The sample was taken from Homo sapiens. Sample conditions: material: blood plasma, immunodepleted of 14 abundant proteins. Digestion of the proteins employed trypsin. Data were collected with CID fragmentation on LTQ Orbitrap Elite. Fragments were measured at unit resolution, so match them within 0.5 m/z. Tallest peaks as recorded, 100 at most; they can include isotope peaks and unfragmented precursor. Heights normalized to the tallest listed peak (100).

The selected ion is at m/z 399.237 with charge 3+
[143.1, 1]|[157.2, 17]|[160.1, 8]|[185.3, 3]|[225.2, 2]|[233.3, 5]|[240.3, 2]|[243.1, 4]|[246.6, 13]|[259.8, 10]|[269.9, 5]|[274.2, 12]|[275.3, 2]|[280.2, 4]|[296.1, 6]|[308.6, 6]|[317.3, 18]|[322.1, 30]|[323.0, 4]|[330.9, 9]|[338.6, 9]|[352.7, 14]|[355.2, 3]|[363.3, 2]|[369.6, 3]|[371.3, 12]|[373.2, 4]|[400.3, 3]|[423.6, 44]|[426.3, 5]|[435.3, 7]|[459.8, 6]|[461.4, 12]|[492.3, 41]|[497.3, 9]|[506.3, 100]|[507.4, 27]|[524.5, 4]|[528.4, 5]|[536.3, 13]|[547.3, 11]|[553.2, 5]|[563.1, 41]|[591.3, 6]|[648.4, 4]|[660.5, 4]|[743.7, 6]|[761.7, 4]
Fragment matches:
243.1  y2-NH3
317.3  y5++
322.1  b6-H2O++ or b6-NH3++
330.9  b6++
435.3  b4
497.3  y8-H2O++
506.3  y8++
536.3  y4
563.1  y9++ or b5
660.5  b6
Likeliest peptide: ALLHKPEM[Oxidation]IK (likely)
Neutral mass: 1194.689 Da